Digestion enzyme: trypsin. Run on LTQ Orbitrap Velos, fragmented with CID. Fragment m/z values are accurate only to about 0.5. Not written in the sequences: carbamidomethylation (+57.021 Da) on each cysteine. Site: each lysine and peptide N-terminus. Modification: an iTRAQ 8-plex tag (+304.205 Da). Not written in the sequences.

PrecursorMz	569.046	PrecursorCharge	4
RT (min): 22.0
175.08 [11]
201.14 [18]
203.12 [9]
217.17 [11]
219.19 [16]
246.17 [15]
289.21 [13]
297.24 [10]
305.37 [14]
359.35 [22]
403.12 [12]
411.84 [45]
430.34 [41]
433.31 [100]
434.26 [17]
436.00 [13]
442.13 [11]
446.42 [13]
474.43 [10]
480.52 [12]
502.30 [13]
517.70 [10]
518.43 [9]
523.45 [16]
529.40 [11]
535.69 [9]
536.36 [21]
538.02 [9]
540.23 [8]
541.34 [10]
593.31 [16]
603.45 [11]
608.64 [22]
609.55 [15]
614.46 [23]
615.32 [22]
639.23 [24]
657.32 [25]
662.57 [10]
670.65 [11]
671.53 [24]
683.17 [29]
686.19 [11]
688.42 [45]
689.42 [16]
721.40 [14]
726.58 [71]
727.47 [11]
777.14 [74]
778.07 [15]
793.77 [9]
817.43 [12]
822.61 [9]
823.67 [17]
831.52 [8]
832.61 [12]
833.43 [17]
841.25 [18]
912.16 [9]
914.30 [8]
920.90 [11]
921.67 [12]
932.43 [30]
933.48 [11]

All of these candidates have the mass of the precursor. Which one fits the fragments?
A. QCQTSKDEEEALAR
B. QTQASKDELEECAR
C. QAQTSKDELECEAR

Chosen: A (QCQTSKDEEEALAR).

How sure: confident
Assignments: 175.08 = y1 | 246.17 = y2 | 359.35 = y3 | 411.84 = b4²⁺ | 430.34 = y4 | 433.31 = b1 | 434.26 = b1 M+1 | 541.34 = y5-H2O | 593.31 = b2 | 671.53 = b6²⁺ | 683.17 = y9²⁺ | 688.42 = y6 | 689.42 = y6 M+1 | 721.40 = b3 | 726.58 = y10²⁺ | 777.14 = y11²⁺ | 817.43 = y7 | 841.25 = y12²⁺ | 920.90 = y13²⁺ | 932.43 = y8 | 933.48 = y8 M+1